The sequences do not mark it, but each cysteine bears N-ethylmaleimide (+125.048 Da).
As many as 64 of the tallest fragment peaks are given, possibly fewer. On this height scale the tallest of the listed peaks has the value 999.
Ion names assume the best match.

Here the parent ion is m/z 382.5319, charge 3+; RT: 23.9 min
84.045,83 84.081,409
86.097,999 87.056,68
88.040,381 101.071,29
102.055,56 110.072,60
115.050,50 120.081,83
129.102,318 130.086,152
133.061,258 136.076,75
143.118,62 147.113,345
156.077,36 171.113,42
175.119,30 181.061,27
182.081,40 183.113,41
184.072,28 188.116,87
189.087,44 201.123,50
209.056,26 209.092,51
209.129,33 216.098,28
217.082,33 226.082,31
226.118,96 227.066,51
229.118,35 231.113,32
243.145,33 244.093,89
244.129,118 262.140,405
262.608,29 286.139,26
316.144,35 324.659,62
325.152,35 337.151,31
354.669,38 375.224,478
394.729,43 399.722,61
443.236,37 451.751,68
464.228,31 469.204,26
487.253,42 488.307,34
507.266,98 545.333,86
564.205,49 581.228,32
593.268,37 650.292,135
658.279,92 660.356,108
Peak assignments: 84.05 imm(Q-NH3); 84.08 imm(K-NH3); 86.10 imm(L/I); 87.06 imm(N); 88.04 a1; 101.07 imm(Q); 129.10 y1-H2O; 130.09 y1-NH3; 143.12 GI-CO internal; 147.11 y1; 171.11 GI internal; 188.12 y3^2+; 201.12 ID-CO internal; 216.10 a2; 226.08 b2-H2O; 227.07 b2-NH3; 229.12 ID internal; 243.15 NK internal; 244.09 b2; 244.13 y2-H2O; 262.14 y2; 286.14 DGI internal; 375.22 y3; 394.73 y7^2+; 443.24 y8-NH3^2+; 451.75 y8^2+; 469.20 b4-NH3; 488.31 y4; 507.27 y9-NH3^2+; 545.33 y5; 658.28 b6; 660.36 y6
Assignment: DQNKDGIIDK
Probability correct: 99%
Modified residues: none
Mass error: +1.3 ppm
Precursor neutral mass: 1144.574 Da

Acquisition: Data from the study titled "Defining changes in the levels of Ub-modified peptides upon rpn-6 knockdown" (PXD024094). Sampled organism(s): Caenorhabditis elegans. Study of how proteasome loss changes ubiquitinated peptides in young adult Caenorhabditis elegans. Day-5 adult worms were fed control vector RNAi or rpn-6 RNAi, and diGly-modified peptides were enriched and quantified label-free. Recorded for this sample: material: whole worms; genotype: wild type; time: day 5 of adulthood; extract: diGly (K-ε-GG) peptide enrichment; treatment: vector RNAi (control). The proteins were cleaved with trypsin. Instrument: Q Exactive HF; fragmentation: HCD.